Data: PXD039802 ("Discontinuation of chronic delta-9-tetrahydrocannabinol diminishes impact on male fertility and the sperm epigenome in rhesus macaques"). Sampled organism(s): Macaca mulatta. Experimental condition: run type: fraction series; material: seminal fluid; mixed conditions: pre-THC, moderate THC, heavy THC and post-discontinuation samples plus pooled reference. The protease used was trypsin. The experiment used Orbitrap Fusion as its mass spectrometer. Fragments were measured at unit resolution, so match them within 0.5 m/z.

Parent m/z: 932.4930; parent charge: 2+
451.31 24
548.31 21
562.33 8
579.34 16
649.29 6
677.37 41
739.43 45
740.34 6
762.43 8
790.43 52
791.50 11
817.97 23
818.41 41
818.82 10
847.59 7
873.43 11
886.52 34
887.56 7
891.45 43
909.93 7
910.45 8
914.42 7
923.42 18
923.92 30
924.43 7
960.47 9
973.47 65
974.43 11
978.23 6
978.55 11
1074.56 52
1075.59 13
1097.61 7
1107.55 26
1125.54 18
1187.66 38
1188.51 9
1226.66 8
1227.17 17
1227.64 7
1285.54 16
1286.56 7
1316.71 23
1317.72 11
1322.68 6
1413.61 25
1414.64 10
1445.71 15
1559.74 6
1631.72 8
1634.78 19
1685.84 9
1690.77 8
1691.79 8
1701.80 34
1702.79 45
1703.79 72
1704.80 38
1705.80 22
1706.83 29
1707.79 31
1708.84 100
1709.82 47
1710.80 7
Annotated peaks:
y1 +K(tmtpro): 451.31
y2 +Q: 579.34
y3 +C(cam): 739.43
y4 +F: 886.52
y5 +S: 973.47
y6 +T: 1074.56
y7 +L: 1187.66
y8 +E: 1316.71
y9 +E: 1445.71
b2 +(tmtpro)-NE: 548.31
b3 +E: 677.37
b4 +L: 790.43
b5 +T: 891.45
b6 +S: 978.55
b7 +F: 1125.54
b8 +C(cam): 1285.54
b9 +Q: 1413.61
y2-NH3: 562.33
b5-H2O: 873.43
b6-H2O: 960.47
b7-H2O: 1107.55
a3: 649.29
a4: 762.43
a7: 1097.61
p-H2O^2+: 923.92
y3 13C: 740.34
b4 13C: 791.50
y4 13C: 887.56
y5 13C: 974.43
y6 13C: 1075.59
y7 13C: 1188.51
b8 13C: 1286.56
y8 13C: 1317.72
b9 13C: 1414.64
Rank 1: (tmtpro)-NEELTSFC(cam)QK(tmtpro), probability 99%
Chemical formula: C68[13C]14H132N16[15N]4O26S; Calculated monoisotopic mass: 1862.9693 Da; Precursor error: +1.1 ppm; Matched intensity: 53%; Protein: Beta-defensin (LOC106999672, F6QUH0); Protein positions: 40-49; Neutral mass: 1862.971 Da